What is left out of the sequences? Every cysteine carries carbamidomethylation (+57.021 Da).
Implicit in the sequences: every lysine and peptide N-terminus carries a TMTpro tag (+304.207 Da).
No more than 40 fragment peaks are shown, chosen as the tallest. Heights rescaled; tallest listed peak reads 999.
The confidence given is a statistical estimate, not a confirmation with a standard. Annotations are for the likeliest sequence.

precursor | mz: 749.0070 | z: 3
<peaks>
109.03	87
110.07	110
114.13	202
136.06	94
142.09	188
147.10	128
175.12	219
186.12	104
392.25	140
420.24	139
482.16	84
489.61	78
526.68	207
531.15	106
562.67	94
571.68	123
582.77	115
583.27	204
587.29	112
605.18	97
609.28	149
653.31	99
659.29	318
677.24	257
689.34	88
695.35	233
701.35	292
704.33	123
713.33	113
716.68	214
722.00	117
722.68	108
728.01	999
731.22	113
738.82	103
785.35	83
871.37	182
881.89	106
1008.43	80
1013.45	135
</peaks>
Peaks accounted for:
H immonium	110.07
y1+	175.12
a1+	392.25
b1+	420.24
y9++	582.77
y5+	659.29
b11-NH3++	785.35
y7+	871.37
y8+	1008.43
Best hit: DM(ox)NSPTDRHPDGY(ph)LAR (prob. 90%)
PTMs: oxidation on M2 and phosphorylation on Y13
Chemical formula: C84[13C]7H143N26[15N]2O34PS
Intensity explained: 21%
Backbone bonds with an ion: 6 of 15
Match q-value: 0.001
Source protein: SLIT-ROBO Rho GTPase-activating protein 1 (SRGAP1, Q7Z6B7)
Location: 832-847
Organism: Homo sapiens
Precursor neutral mass: 2243.999 Da

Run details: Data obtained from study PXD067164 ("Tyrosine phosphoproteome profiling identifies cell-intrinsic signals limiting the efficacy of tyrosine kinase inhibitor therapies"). The sample originates from Homo sapiens. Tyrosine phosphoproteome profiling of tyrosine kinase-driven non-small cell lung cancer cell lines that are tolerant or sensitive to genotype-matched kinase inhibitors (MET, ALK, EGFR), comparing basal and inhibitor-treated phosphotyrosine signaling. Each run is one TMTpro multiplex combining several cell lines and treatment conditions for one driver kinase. Sample conditions: material: cultured cancer cells; medium: RPMI-1640 with 10% FBS; extract: phosphotyrosine peptide immunoprecipitation then Fe-NTA enrichment. Digestion of the proteins employed trypsin. The peptide ions were fragmented by HCD; the mass spectrometer was Orbitrap Exploris 480.